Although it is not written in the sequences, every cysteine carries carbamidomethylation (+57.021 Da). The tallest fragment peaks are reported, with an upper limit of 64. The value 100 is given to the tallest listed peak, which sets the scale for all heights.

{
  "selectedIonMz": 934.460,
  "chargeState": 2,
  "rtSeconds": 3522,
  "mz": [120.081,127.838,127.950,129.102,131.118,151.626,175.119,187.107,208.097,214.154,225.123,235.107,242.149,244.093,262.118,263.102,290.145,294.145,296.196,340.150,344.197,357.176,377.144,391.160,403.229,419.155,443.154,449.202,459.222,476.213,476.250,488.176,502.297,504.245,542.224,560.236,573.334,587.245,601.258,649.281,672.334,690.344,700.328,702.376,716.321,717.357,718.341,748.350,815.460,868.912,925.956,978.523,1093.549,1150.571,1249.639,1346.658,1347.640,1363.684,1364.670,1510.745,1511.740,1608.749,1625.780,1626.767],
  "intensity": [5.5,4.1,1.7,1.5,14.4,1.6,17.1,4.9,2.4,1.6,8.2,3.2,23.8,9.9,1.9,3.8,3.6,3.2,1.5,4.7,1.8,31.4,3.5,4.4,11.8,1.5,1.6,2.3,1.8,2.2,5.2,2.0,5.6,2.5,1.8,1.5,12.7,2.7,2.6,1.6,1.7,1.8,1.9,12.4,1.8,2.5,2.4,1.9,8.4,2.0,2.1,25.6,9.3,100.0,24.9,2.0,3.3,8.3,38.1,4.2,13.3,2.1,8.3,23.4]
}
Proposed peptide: LQDFN[Deamidated]VGDYIEAVLDR
Reliability: 80%
Close rivals: LQDFNVGDYIEAVLDR picked at isotope +1 (20%)
Source protein: Glycogen phosphorylase, brain form (PYGB, P11216)
Residues: 255-270
Organism: Homo sapiens
Observed mass: 1866.905 Da
Annotation for the first candidate: 1150.57 (y10) | 1364.67 (y12) | 357.18 (b3) | 978.52 (y8) | 1249.64 (y11) | 242.15 (b2) | 1626.77 (y14) | 175.12 (y1) | 1511.74 (y13) | 573.33 (y5) | 702.38 (y6) | 403.23 (y3) | 244.09 (int(QD)) | 1093.55 (y9) | 815.46 (y7) | 225.12 (b2-NH3) | 502.30 (y4) | 120.08 (immonium F) | 476.25 (a4) | 340.15 (b3-NH3) | 391.16 (int(QDF)) | 263.10 (int(DF)) | 290.15 (y2) | 1347.64 (y12-NH3) | 235.11 (int(DF-CO)) | 601.26 (b5-H2O) | 504.25 (b4) | 718.34 (b6) | 449.20 (int(GDYI)) | 1608.75 (y14-H2O) | 868.91 (y15-H2O²⁺) | 1346.66 (y12-H2O) | 700.33 (b6-H2O) | 690.34 (a6) | 214.15 (a2)

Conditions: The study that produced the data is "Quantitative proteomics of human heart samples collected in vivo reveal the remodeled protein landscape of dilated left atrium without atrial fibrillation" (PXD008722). The sample comes from Homo sapiens. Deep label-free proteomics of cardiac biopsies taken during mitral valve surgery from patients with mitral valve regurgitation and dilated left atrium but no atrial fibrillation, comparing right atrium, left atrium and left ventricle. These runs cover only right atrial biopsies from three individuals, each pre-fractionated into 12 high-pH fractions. Experimental condition: material: right atrium biopsy; clinical group: mitral valve regurgitation; fraction: 3. Protease used: trypsin. The instrument was Q Exactive, and the fragmentation method was HCD.